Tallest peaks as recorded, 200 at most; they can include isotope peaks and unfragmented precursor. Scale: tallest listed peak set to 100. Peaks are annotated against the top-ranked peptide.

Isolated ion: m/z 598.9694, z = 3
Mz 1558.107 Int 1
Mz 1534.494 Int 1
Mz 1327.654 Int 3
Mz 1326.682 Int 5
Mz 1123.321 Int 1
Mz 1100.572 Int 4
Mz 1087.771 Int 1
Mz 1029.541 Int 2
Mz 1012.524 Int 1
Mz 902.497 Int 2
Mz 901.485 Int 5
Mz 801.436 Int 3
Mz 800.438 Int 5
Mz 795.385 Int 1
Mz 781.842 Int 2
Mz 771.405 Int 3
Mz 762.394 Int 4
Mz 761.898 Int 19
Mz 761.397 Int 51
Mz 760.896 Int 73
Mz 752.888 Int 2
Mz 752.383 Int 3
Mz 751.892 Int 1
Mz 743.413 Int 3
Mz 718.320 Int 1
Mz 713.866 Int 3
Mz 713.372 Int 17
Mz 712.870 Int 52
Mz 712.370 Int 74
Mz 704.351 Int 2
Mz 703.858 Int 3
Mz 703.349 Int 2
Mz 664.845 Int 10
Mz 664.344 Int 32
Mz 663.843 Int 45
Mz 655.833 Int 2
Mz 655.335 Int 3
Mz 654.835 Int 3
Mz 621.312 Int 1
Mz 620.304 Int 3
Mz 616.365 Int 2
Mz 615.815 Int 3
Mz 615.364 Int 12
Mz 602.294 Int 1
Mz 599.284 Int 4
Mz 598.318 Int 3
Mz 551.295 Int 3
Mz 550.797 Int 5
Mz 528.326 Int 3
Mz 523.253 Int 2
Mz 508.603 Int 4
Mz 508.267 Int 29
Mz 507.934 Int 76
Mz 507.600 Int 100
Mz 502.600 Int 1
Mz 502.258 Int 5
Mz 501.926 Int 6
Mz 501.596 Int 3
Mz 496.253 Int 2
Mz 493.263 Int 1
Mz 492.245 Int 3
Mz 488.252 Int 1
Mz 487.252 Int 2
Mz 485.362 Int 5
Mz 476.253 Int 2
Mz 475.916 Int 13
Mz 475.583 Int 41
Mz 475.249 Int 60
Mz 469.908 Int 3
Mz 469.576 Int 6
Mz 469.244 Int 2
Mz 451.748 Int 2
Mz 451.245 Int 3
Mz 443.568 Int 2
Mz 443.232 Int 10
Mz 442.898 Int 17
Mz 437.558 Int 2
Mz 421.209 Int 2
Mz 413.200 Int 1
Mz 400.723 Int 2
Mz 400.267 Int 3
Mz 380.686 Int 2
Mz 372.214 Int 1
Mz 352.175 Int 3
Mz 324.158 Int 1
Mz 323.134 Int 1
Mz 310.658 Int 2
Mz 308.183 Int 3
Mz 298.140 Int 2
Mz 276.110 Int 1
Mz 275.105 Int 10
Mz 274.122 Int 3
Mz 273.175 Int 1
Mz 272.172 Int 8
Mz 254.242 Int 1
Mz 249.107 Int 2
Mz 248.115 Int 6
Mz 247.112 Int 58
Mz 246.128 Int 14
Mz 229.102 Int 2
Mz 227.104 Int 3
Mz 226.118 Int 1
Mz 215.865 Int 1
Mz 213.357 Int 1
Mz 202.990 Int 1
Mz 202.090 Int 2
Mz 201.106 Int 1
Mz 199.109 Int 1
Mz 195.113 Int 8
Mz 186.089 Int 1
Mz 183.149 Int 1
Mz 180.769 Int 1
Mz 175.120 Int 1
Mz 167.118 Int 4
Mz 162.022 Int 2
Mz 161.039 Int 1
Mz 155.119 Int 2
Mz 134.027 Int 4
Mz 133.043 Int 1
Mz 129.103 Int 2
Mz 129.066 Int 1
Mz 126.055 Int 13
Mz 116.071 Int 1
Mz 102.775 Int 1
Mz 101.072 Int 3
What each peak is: 175.12 y1 | 272.17 y2 | 400.27 y3 | 528.33 y4 | 615.36 y5 | 308.18 y5++ | 743.41 y6 | 372.21 y6++ | 800.44 y7 | 400.72 y7++ | 901.49 y8 | 451.25 y8++ | 1029.54 y9 | 550.80 y10++ | 1326.68 y12 | 663.84 y12++ | 712.37 y13++ | 475.25 y13+++ | 760.90 y14++ | 507.60 y14+++ | 274.12 b2 | 1012.52 y9-NH3 | 654.84 y12-H2O++ | 655.34 y12-NH3++ | 703.86 y13-NH3++ | 751.89 y14-H2O++ | 752.38 y14-NH3++ | 133.04 a1 | 246.13 a2 | 167.12 internal PP-CO | 186.09 internal GQ | 195.11 internal PP | 199.11 internal PE-CO | 227.10 internal PE | 298.14 internal PEA | 324.16 internal PPE | 421.21 internal PPPE | 492.25 internal PPPEA | 523.25 internal PPEAQ | 620.30 internal PPPEAQ | 101.07 imm(Q) | 273.18 y2 13C | 451.75 y8++ 13C | 475.58 y13+++ 13C | 475.92 y13+++ 13C2 | 476.25 y13+++ 13C3 | 507.93 y14+++ 13C | 508.27 y14+++ 13C2 | 508.60 y14+++ 13C3 | 551.30 y10++ 13C | 616.37 y5 13C | 621.31 internal PPPEAQ 13C | 655.83 y12-NH3++ 13C | 664.34 y12++ 13C | 664.85 y12++ 13C2 | 712.87 y13++ 13C | 713.37 y13++ 13C2 | 752.89 y14-NH3++ 13C | 761.40 y14++ 13C | 761.90 y14++ 13C2 | 762.39 y14++ 13C3 | 801.44 y7 13C | 902.50 y8 13C
Sequences that fit:
#1 C[Carbamidomethyl]LPPPEAQTGQSQKPR with an M+1 precursor	90%
PTMs: carbamidomethylation on C1
Monoisotopic mass: 1792.8890 Da
Cleavages seen: 13 of 15
Source protein: Heat shock protein beta-9 (Hspb9, Q9DAM3)
Residues: 137-152
Organism: Mus musculus
Measured neutral mass: 1793.886 Da (M+1 peak)

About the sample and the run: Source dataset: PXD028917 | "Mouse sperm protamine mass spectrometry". The specimen is from Mus musculus. Recorded for this sample: material: sperm; extract: acid-extracted protein, gel band of protamine 1 and 2. The enzyme used for digestion was trypsin. The instrument in this experiment was Q Exactive.